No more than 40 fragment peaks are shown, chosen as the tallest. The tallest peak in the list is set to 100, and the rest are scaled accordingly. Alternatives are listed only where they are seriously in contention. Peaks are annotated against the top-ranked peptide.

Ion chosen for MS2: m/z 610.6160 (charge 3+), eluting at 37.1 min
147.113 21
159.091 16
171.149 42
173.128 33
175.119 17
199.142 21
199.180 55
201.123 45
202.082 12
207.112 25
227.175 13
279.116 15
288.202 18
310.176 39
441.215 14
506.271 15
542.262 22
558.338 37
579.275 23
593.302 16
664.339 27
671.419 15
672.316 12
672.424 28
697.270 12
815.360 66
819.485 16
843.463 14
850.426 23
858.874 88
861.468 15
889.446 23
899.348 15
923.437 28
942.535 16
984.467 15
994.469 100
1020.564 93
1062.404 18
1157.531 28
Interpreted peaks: 147.113 -> y1; 159.091 -> W immonium; 173.128 -> a2; 201.123 -> b2; 202.082 -> int. SGG; 310.176 -> y2; 441.215 -> y3; 542.262 -> y4; 579.275 -> y9(2+); 672.316 -> y10(2+); 815.360 -> y14(2+); 858.874 -> y15(2+); 889.446 -> y7
Proposed peptides:
#1 LSGGGDWHMAYITMYK, 99%
Chemical formula: C83H120N20O23S2
Monoisotopic mass: 1828.8277 Da
Precursor error: -0.8 ppm
Intensity explained: 36%
Protein match: Ubiquitin carboxyl-terminal hydrolase 6 (UBP6, Q949Y0)
Precursor neutral mass: 1828.826 Da
Looks chimeric with: LIGSWASPFSR/2 at m/z 610.82, with 175.119 -> y1; 227.175 -> b2; 506.271 -> y4; 593.302 -> y5; 664.339 -> y6; 994.469 -> y9

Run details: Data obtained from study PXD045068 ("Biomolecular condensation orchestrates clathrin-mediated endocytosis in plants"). Source species: Arabidopsis thaliana. Recorded for this sample: strain: PSB-D; material: cell suspension culture. The digest was prepared with trypsin. Instrument used: Q Exactive.